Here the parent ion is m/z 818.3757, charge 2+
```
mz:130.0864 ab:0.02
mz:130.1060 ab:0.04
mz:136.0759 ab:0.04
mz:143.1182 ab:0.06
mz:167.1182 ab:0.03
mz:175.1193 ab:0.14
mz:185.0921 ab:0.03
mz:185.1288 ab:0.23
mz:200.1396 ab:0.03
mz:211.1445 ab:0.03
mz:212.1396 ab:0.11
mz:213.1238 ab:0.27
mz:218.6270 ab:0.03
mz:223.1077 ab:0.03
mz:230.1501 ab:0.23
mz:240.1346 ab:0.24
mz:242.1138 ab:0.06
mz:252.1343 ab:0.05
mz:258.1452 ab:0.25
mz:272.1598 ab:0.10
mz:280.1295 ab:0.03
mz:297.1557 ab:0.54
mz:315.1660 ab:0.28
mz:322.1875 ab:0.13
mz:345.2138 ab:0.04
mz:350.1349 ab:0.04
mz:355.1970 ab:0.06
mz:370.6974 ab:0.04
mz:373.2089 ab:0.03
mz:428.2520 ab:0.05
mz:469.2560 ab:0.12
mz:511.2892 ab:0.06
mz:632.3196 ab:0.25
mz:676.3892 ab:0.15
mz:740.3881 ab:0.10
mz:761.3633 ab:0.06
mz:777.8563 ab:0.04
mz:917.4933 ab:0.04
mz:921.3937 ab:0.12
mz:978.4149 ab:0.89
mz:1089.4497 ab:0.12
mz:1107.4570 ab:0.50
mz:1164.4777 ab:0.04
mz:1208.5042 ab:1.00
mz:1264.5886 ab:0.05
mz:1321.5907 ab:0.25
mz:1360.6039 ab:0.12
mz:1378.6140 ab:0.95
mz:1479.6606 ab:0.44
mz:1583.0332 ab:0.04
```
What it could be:
* (cam)-VTGLTEGC(cam)EYFFR (confidence 75%)
Measured neutral mass: 1634.737 Da
Assignments:
- imm(Y), 136.0759
- y1, 175.1193
- a2, 230.1501
- b2-H2O, 240.1346
- b2, 258.1452
- internal TGL, 272.1598
- b3-H2O, 297.1557
- b3, 315.1660
- y2, 322.1875
- internal TGLT, 373.2089
- b4, 428.2520
- y3, 469.2560
- b5-H2O, 511.2892
- y4, 632.3196
- y5, 761.3633
- y6, 921.3937
- y7, 978.4149
- y8-H2O, 1089.4497
- y8, 1107.4570
- y9, 1208.5042
- y10, 1321.5907
- y11-H2O, 1360.6039
- y11, 1378.6140
- y12, 1479.6606

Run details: The origin of the sample is Mus musculus. The study examines homozygous knock-in mice carrying the myofibrillar myopathy-associated filamin C p.W2711X truncation to uncover mechanisms of sarcomeric lesion formation. Type I and type II fibers were laser-microdissected from soleus muscle of homozygous and wild-type mice and compared by label-free spectral-counting proteomics. Recorded for this sample: material: soleus muscle fiber sarcoplasm, laser-microdissected; extract: tryptic digest. Enzymatic digestion was performed using trypsin. The spectra were recorded on Q Exactive.